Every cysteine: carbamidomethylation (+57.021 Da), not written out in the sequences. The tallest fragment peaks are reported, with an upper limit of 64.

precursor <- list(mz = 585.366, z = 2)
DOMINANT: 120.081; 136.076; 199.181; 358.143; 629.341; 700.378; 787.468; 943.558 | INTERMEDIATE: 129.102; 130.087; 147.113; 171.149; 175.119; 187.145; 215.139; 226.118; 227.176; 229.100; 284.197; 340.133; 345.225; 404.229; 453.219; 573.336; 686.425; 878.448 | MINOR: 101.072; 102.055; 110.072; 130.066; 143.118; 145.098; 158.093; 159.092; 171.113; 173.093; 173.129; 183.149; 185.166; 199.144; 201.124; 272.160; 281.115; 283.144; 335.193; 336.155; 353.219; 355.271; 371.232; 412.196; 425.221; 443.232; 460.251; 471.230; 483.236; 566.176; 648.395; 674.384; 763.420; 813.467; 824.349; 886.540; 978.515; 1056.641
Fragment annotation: 175.119 -> y1, 345.225 -> y3, 460.251 -> y4, 573.336 -> y5, 686.425 -> y6, 787.468 -> y7, 886.540 -> y8, 943.558 -> y9, 1056.641 -> y10, 227.176 -> b2, 284.197 -> b3, 158.093 -> y1-NH3, 199.181 -> a2, 371.232 -> internal LGVT
Peptide call: LLGVTLLDGLR [0.99]
Mods: none | Backbone bonds with an ion: 9 of 10 | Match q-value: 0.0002 | Protein: malate dehydrogenase (Tb10.61.0980, Q387X2) | Taxon: Trypanosoma brucei | Measured neutral mass: 1168.717 Da | Order taken from the database: G9-L10

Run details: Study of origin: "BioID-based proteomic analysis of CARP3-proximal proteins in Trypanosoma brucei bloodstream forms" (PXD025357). The sample was prepared from Trypanosoma brucei. Sample conditions: material: cells; time: bloodstream form. The protease used was trypsin. Data were collected on Q Exactive. Fragment m/z values are singly charged equivalents where a charge could be assigned, and as recorded otherwise.